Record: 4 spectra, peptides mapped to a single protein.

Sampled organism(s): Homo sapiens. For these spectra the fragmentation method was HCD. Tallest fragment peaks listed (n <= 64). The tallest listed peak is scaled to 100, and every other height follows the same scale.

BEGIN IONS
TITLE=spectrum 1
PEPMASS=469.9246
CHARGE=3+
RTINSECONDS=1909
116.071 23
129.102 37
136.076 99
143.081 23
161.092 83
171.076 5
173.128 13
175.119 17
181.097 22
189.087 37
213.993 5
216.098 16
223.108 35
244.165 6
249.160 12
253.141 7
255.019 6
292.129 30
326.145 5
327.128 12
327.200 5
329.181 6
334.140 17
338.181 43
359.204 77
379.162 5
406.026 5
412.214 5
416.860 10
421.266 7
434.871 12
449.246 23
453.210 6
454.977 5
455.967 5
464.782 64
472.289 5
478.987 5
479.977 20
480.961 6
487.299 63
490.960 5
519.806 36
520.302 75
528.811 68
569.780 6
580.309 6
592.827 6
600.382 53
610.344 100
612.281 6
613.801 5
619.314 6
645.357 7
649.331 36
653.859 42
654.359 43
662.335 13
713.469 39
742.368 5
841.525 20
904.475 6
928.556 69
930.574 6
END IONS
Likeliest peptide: TSYQSQLIKPSR
Chance of being right: 99%
Ion assignments:
m/z 136.076: Y immonium
m/z 161.092: a2
m/z 171.076: b2-H2O
m/z 175.119: y1
m/z 189.087: b2
m/z 216.098: QS internal
m/z 292.129: YQ internal
m/z 329.181: SQL internal
m/z 334.140: b3-H2O
m/z 359.204: y3
m/z 379.162: SYQ internal
m/z 421.266: y7 2+
m/z 464.782: y8 2+
m/z 487.299: y4
m/z 519.806: y9-H2O 2+
m/z 520.302: y9-NH3 2+
m/z 528.811: y9 2+
m/z 600.382: y5
m/z 610.344: y10 2+
m/z 653.859: y11 2+
m/z 654.359: y11 2+ isotope
m/z 713.469: y6
m/z 841.525: y7
m/z 928.556: y8

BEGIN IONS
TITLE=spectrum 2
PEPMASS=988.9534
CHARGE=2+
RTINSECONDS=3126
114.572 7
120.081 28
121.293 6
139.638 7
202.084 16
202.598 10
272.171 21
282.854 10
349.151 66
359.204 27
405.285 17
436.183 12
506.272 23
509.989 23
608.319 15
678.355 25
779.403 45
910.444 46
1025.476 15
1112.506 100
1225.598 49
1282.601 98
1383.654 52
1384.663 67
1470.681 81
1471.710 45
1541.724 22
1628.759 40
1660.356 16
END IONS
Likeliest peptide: NSFSASTGLSDMTATFSPR
Chance of being right: 99%
Ion assignments:
m/z 120.081: F immonium
m/z 202.084: b2
m/z 272.171: y2
m/z 349.151: b3
m/z 359.204: y3
m/z 436.183: b4
m/z 506.272: y4
m/z 678.355: y6
m/z 779.403: y7
m/z 910.444: y8
m/z 1025.476: y9
m/z 1112.506: y10
m/z 1225.598: y11
m/z 1282.601: y12
m/z 1383.654: y13
m/z 1384.663: y13 isotope
m/z 1470.681: y14
m/z 1541.724: y15
m/z 1628.759: y16

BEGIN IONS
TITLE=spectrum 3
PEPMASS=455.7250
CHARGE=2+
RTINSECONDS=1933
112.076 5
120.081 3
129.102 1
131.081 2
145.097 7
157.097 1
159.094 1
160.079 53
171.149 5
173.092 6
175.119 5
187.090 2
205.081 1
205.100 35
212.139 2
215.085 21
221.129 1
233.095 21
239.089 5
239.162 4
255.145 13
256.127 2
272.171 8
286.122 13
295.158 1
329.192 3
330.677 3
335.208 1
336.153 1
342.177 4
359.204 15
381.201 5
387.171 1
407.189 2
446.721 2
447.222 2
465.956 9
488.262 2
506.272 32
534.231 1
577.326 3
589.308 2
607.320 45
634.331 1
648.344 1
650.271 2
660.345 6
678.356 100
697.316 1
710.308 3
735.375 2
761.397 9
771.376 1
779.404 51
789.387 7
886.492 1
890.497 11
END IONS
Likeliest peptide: MTATFSPR
Chance of being right: 99%
Ion assignments:
m/z 120.081: F immonium
m/z 145.097: TA-CO internal
m/z 173.092: TA internal
m/z 175.119: y1
m/z 205.100: a2
m/z 215.085: b2-H2O
m/z 233.095: b2
m/z 255.145: y2-NH3
m/z 272.171: y2
m/z 286.122: b3-H2O
m/z 295.158: y5-H2O 2+
m/z 330.677: y6-H2O 2+
m/z 336.153: TFS internal
m/z 342.177: y3-NH3
m/z 359.204: y3
m/z 381.201: y7-H2O 2+
m/z 387.171: b4-H2O
m/z 446.721: precursor-H2O 2+
m/z 447.222: precursor-H2O 2+ isotope
m/z 488.262: y4-H2O
m/z 506.272: y4
m/z 589.308: y5-H2O
m/z 607.320: y5
m/z 660.345: y6-H2O
m/z 678.356: y6
m/z 761.397: y7-H2O
m/z 779.404: y7

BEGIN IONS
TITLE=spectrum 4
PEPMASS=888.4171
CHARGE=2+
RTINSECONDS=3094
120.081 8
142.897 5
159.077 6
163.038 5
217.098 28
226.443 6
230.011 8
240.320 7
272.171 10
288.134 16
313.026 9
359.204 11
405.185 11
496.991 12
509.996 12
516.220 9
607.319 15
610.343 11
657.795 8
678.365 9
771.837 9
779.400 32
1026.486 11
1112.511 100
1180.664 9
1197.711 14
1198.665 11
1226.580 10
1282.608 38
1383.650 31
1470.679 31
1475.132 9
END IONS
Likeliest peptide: FSASTGLSDMTATFSPR
Chance of being right: 99%
Ion assignments:
m/z 120.081: F immonium
m/z 159.077: SA internal
m/z 217.098: b2-H2O
m/z 272.171: y2
m/z 288.134: b3-H2O
m/z 359.204: y3
m/z 607.319: y5
m/z 678.365: y6
m/z 779.400: y7
m/z 1112.511: y10
m/z 1282.608: y12
m/z 1383.650: y13
m/z 1470.679: y14

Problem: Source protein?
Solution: Early growth response protein 1 (EGR1, P18146).

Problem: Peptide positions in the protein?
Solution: TSYQSQLIKPSR (309-320), NSFSASTGLSDMTATFSPR (520-538), FSASTGLSDMTATFSPR (522-538), MTATFSPR (531-538).

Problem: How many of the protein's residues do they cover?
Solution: Coverage 6% (31/543 residues).